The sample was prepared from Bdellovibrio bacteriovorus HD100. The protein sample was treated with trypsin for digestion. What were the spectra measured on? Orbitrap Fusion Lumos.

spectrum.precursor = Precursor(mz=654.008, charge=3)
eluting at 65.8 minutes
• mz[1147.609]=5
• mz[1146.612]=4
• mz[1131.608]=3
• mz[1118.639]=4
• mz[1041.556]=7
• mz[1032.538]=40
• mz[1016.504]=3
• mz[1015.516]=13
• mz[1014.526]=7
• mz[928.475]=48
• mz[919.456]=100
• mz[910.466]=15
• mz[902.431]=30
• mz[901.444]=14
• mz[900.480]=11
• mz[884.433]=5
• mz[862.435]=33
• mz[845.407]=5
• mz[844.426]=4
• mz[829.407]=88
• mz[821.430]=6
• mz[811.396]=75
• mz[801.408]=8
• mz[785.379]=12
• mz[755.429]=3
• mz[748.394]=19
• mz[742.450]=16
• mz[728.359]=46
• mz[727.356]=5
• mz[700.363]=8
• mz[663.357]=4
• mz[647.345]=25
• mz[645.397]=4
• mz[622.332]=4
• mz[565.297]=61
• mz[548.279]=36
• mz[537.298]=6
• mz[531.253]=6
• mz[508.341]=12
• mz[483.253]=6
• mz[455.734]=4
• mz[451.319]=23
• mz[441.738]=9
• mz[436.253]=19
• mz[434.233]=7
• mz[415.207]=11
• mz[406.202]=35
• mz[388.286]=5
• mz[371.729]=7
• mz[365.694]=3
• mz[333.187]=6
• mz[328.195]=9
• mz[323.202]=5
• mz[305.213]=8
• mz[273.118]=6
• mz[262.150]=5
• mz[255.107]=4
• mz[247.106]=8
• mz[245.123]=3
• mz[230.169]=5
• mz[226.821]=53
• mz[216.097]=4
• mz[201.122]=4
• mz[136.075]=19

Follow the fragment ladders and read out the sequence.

Converting the precursor at m/z 654.008 (3+) to neutral mass gives 1959.002 Da.

y series, read from the C-terminus, beginning at water plus a proton (19.018):
y2 262.150: +243.132 = a gap (could be R + S, in either order)
y3 333.187: +71.037 = A
y4 434.233: +101.046 = T
y5 548.279: +114.046 = N
y6 647.345: +99.066 = V
y7 748.394: +101.049 = T
y8 862.435: +114.041 = N
y9 919.456: +57.021 = G
y10 1032.538: +113.082 = L/I
y11 1131.608: +99.070 = V
From the end of the y ladder to the whole peptide (MH+): 828.40 = a stretch of undetermined residues

b ladder as read from the N-terminus, with a proton (1.007) as the base:
b1 436.253: +435.246 = M with the terminal +304.21
b2 565.297: +129.044 = E
b3 728.359: +163.062 = Y
b4 829.407: +101.048 = T
b5 928.475: +99.068 = V
b6 1041.556: +113.081 = L/I

Together the steps give [+304.2071]-MEYTVLGNTVNTA<gap 243.132>, with each open stretch written as its mass. Leu and Ile weigh the same, so both are written L.

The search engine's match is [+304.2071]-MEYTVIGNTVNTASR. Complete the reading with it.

243.132 Da is SR, whose residues add up to 243.133.
Its calculated mass is 1959.006 Da, and the precursor gives 1959.002.

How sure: 99%
Assigned peaks:
m/z 919.456: y9
m/z 829.407: b4
m/z 811.396: b4-18
m/z 565.297: b2
m/z 928.475: b5
m/z 728.359: b3
m/z 1032.538: y10
m/z 548.279: y5
m/z 862.435: y8
m/z 902.431: y9-17
m/z 647.345: y6
m/z 748.394: y7
m/z 436.253: b1
m/z 136.075: imm(Y)
m/z 910.466: b5-18
m/z 901.444: y9-18
m/z 1015.516: y10-17
m/z 900.480: a5
m/z 700.363: a3
m/z 305.213: intact tag
m/z 801.408: a4
m/z 1014.526: y10-18
m/z 434.233: y4
m/z 1041.556: b6
m/z 531.253: y5-17
m/z 333.187: y3
m/z 273.118: internal GNT
m/z 537.298: a2
m/z 262.150: y2
m/z 845.407: y8-17
m/z 844.426: y8-18
m/z 216.097: internal NT
m/z 255.107: internal GNT-18
m/z 201.122: internal TV
m/z 365.694: y7-18(2+)
m/z 1131.608: y11
m/z 245.123: y2-17